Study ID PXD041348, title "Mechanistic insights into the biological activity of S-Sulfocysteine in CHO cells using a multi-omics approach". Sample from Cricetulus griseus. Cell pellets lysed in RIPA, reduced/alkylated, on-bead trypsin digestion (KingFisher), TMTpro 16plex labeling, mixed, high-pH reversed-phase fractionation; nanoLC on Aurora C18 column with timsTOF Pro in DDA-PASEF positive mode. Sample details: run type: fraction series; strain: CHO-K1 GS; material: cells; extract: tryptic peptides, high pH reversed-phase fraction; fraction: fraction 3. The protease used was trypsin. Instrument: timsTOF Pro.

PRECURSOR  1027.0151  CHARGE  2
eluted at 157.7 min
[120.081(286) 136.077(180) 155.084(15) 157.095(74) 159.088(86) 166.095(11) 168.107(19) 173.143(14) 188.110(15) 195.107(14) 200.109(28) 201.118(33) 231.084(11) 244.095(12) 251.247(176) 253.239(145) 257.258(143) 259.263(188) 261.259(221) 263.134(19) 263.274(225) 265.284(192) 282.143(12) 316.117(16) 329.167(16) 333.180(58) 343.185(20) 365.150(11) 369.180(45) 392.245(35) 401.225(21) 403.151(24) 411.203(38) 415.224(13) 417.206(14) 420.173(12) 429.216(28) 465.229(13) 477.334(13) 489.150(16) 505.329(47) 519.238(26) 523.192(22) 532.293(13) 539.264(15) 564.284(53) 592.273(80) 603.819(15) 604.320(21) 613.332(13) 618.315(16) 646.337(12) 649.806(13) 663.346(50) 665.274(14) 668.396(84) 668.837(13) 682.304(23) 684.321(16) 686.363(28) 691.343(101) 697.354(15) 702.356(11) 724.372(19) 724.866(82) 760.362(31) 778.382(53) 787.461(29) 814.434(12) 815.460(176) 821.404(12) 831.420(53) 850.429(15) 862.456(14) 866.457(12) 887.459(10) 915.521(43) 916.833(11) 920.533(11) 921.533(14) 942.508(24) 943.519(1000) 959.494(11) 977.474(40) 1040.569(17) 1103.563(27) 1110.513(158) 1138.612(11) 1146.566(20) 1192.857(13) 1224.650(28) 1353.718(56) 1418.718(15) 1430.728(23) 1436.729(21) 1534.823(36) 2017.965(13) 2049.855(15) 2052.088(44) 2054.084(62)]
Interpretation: (tmtpro)-SIYFQPPSFYVSAQD
How sure: 0.99
Competing matches: none
Calculated mass: 2052.0165 Da; Precursor error: -0.4 ppm; Bond coverage: 10 of 14; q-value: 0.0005; Measured neutral mass: 2052.016 Da; Specificity: one end was not made by the enzyme; Order not fixed by the main ion series: P7-S8, S12-D15
Fragment annotation:
420.173  y4
519.238  y5 +V
682.304  y6 +Y
1110.513  y10
392.245  b1 +(tmtpro)-S
505.329  b2 +I
668.396  b3 +Y
815.460  b4 +F
943.519  b5 +Q
1040.569  b6 +P
1224.650  b8 +PS
244.095  y2-H2O
316.117  y3-NH3
403.151  y4-NH3
665.274  y6-NH3
1353.718  b9-H2O
477.334  a2
787.461  a4
915.521  a5
282.143  int PPS
592.273  int PPSFY
691.343  int PPSFYV
120.081  imm. F
136.077  imm. Y